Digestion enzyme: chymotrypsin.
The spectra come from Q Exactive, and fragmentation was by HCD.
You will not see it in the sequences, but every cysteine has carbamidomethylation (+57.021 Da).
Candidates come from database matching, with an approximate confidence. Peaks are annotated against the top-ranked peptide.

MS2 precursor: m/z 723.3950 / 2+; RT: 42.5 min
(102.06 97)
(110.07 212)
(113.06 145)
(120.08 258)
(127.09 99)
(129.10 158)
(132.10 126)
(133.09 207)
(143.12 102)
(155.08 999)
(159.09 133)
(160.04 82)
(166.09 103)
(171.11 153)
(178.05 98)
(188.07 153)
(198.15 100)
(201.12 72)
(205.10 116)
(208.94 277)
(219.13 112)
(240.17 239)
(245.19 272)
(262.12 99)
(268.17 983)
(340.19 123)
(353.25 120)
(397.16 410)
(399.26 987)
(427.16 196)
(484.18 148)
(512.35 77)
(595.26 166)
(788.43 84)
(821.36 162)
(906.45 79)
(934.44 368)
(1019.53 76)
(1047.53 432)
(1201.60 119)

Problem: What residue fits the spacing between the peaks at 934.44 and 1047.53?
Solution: The step is 113.09; leucine or isoleucine (L/I) has residue mass 113.08 and matches it.

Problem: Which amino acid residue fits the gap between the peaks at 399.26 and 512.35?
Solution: Gap of 113.09 observed, consistent with residue mass 113.08 for leucine or isoleucine (L/I).

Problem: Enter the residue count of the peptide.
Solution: Residue count: 13.

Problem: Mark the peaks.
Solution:
immonium E	102.06
immonium H	110.07
y1	132.10
y2	245.19
LPG internal	268.17
PEI internal	340.19
b3	397.16
y4	399.26
y5	512.35
b5	595.26
b7	821.36
a8	906.45
b8	934.44
a9	1019.53
b9	1047.53
b11	1201.60

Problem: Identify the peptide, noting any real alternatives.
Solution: MQHPTPEILPGLL
Match confidence: near certain

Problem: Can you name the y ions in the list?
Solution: y1, y2, y4 and y5.

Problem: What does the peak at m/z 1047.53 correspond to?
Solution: The peak at m/z 1047.53 is the ion b9, which here means the first 9 residues (MQHPTPEIL), charge 1+.

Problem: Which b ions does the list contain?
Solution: b3, b5, b7, b8, b9 and b11.